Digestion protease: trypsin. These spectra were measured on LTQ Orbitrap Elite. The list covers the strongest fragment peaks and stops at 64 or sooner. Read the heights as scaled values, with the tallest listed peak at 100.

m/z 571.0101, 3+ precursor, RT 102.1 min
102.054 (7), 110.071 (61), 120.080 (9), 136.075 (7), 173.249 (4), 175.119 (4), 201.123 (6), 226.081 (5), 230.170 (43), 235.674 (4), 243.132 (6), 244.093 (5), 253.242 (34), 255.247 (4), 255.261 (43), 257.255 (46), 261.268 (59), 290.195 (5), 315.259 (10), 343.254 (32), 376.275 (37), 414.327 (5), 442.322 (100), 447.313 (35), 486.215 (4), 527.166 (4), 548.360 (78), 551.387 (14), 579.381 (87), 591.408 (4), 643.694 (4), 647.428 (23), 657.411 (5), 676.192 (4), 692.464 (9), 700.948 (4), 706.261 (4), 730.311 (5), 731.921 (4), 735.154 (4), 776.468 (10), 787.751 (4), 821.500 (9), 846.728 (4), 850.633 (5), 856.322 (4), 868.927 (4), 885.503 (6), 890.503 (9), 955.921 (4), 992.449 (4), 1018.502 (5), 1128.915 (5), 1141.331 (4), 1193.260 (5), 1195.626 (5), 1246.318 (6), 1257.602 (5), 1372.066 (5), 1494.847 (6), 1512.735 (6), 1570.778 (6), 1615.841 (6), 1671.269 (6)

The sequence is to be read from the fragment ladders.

The neutral mass of the precursor (m/z 571.0101, 3+) is 1710.008 Da.

From the C-terminus, the y series, with water plus one proton (19.018) as its origin:
y1 376.275: +357.257 = K(+229.16)
y2 447.313: +71.038 = A
y3 548.360: +101.047 = T
y4 647.428: +99.068 = V
y5 776.468: +129.040 = E
Remainder from the last y ion to MH+: 934.55 = an open gap

b series (read from the N-terminus; start 1.007, a proton):
b1 343.254: +342.247 = L/I with the terminal +229.16
b2 442.322: +99.068 = V
b3 579.381: +137.059 = H
b4 692.464: +113.083 = L/I
b5 821.500: +129.036 = E

Across the two ladders, b 821.500 to the complement of y 776.468: 114.06 = N

Result: (tmt)-IVHLENEVTAK(tmt), 1710.008 Da (calculated). The mass differences alone cannot distinguish L from I.

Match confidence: 0.99
Peak annotations:
  376.275 y1
  447.313 y2
  548.360 y3
  647.428 y4
  776.468 y5
  343.254 b1
  442.322 b2
  579.381 b3
  290.195 b3++
  692.464 b4
  821.500 b5
  315.259 a1
  414.327 a2
  551.387 a3
  201.123 int VT
  226.081 int EN-H2O
  243.132 int LE
  244.093 int EN
  486.215 int LENE
  102.054 immonium E
  110.071 immonium H
  230.170 whole tag